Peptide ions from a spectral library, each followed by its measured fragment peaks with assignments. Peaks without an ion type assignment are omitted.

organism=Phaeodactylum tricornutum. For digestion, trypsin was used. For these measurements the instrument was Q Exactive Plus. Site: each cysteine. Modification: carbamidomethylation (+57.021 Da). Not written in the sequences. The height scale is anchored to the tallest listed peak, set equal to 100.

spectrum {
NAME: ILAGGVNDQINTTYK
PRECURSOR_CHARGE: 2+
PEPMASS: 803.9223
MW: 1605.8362
mz, rel_int (%), ion
129.065, 2.2, AG internal
129.102, 25.0, y1-H2O
130.086, 6.4, y1-NH3
136.075, 13.2, imm Y
147.112, 16.0, y1
157.096, 2.1, GV internal
157.133, 5.0, LA-CO internal
185.128, 5.9, LA internal
186.087, 8.3, AGG internal
186.123, 1.8, VN-CO internal
198.087, 2.0, NT-H2O internal
199.180, 100.0, a2
214.118, 6.6, VN internal
216.097, 4.1, NT internal
227.174, 68.9, b2
228.133, 5.2, IN internal
230.076, 2.2, ND internal
242.148, 7.4, QI internal
271.140, 1.8, GVN internal
285.154, 10.4, AGGV internal
298.211, 7.5, b3
299.170, 10.2, LAGG internal
310.174, 15.5, y2
355.233, 1.8, b4
358.134, 8.0, NDQ internal
411.222, 13.8, y3
471.217, 4.7, NDQI internal
512.270, 16.6, y4
609.291, 5.8, y5-NH3
626.311, 38.7, y5
739.397, 21.6, y6
849.441, 2.3, y7-H2O
850.430, 8.3, b9-H2O
867.453, 15.8, y7
965.457, 2.2, y8-NH3
982.476, 20.4, y8
1079.492, 7.2, y9-NH3
1096.521, 43.0, y9
1195.595, 7.5, y10
1252.613, 12.8, y11
1292.612, 2.0, y12-NH3
1309.627, 24.9, y12
1362.646, 2.1, y13-H2O
1363.649, 4.1, y13-NH3
1380.671, 37.2, y13
}
Certainty: 0.99

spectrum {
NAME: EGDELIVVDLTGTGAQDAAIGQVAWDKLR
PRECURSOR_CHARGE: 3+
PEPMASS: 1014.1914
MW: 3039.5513
mz, rel_int (%), ion
213.159, 6.8, IV internal
215.138, 17.8, LT internal
227.175, 7.2, LI internal
242.149, 5.1, AIG internal
243.132, 27.5, EL internal
244.092, 17.1, QD internal
245.076, 27.0, DE internal
284.087, 37.2, b3-H2O
288.200, 6.0, y2
302.097, 20.3, b3
312.154, 5.5, DLT-H2O internal
314.169, 14.7, VVD internal
330.163, 5.8, DLT internal
358.160, 23.1, DEL internal
387.186, 7.8, DLTG internal
413.127, 44.6, b4-H2O
415.181, 21.4, GDEL internal
416.297, 38.2, y3
431.139, 23.1, b4
516.229, 21.3, a5
526.212, 43.5, b5-H2O
531.324, 22.0, y4
544.221, 57.4, b5
639.296, 23.2, b6-H2O
657.302, 28.3, b6
717.398, 22.2, y5
756.371, 18.0, b7
788.441, 33.9, y6
849.950, 5.6, y16²⁺
887.516, 5.9, y7
920.461, 6.2, y18-NH3²⁺
928.981, 27.3, y18²⁺
979.512, 27.9, y19²⁺
1036.042, 26.1, y20²⁺
1055.568, 5.5, y9-NH3
1072.589, 100.0, y9
1093.558, 27.2, y21²⁺
1134.590, 7.9, y22-NH3²⁺
1143.096, 37.3, y22²⁺
1184.108, 5.3, y23-NH3²⁺
1185.667, 48.2, y10
1192.625, 34.9, y23²⁺
1193.129, 68.7, y23²⁺ isotope
1240.653, 5.7, y24-NH3²⁺
1249.168, 20.8, y24²⁺
1256.720, 26.0, y11
1327.752, 40.4, y12
1442.778, 41.1, y13
1553.786, 5.6, y14-NH3
1570.817, 21.2, y14
1641.842, 5.4, y15
1681.857, 5.2, y16-NH3
1698.868, 27.0, y16
1799.930, 5.1, y17
1856.949, 26.4, y18
}
Certainty: 0.99